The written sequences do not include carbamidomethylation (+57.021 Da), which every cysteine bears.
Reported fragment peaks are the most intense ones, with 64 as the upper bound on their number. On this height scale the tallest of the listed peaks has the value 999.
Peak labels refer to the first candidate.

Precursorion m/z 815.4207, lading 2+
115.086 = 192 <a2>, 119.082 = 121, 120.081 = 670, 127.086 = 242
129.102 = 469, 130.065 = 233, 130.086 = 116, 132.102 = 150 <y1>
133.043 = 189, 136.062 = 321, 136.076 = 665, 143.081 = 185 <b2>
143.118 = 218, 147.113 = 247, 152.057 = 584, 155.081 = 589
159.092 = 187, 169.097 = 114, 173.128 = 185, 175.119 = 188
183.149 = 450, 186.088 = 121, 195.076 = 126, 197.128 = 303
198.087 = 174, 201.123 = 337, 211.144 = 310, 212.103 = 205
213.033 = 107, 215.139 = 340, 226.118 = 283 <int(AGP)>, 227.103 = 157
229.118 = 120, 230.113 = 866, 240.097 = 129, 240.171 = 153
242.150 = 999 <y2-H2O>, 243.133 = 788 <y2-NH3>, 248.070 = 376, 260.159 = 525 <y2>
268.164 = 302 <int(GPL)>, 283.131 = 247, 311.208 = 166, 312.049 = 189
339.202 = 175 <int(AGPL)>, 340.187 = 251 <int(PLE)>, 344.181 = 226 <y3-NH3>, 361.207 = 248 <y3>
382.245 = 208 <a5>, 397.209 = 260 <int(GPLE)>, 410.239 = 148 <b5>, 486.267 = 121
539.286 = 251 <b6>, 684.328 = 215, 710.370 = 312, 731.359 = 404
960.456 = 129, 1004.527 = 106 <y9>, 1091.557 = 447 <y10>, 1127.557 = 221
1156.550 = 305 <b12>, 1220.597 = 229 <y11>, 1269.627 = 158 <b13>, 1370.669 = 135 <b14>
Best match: AAGPLESSGKEEITQL
Match probability: 99%
PTMs: none | Chemical formula: C69H116N18O27 | Calculated mass: 1628.8257 Da | Precursor mass error: +0.7 ppm | Backbone bonds with an ion: 8 of 15 | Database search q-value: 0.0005 | Source protein: Ribosome-binding protein 1 (Rrbp1, Q99PL5) | Residues: 1529-1544 | Taxon: Mus musculus | Cleavage: one end was not made by the enzyme | Residues whose order the peaks leave open: G3-L5, S8-E12

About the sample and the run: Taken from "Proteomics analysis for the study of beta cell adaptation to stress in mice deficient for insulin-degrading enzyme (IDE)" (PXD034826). Sampled organism(s): Mus musculus. Recorded for this sample: strain: NOD; material: pancreatic islets. The enzyme used for digestion was trypsin. The instrument used was timsTOF. Peaks come from MaxQuant's processed lists, in which most multiply charged fragments are given as 1+.